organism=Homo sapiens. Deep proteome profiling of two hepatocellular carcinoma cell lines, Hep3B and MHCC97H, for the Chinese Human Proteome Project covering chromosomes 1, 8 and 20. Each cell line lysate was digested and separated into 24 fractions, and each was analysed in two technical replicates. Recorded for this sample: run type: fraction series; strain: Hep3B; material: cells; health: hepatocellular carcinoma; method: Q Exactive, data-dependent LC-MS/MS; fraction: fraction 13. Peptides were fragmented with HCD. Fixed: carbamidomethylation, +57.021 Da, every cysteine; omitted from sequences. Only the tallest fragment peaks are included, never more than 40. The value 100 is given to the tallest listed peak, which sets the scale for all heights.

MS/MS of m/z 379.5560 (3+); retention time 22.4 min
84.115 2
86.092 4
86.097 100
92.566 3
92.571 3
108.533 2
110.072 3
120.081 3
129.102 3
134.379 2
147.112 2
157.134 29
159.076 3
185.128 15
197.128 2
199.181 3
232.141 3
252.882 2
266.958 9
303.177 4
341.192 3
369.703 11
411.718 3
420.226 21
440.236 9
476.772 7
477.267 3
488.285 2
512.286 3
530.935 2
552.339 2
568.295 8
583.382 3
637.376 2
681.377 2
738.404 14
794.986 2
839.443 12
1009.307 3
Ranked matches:
* IALTGLQHAGR - 0.99
Modifications: none | Intensity explained: 80% | Protein: Complex I assembly factor ACAD9, mitochondrial (ACAD9, Q9H845) | Precursor neutral mass: 1135.646 Da
Fragment annotation:
mz,ion
86.097,imm. L/I
157.134,a2
420.226,y8^2
185.128,b2
738.404,y7
839.443,y8
369.703,y7^2
440.236,y4
568.295,y5
476.772,y9^2
303.177,y3
512.286,y10^2
411.718,y8-17^2
341.192,y6^2
110.072,imm. H
232.141,y2
159.076,internal-TG
681.377,y6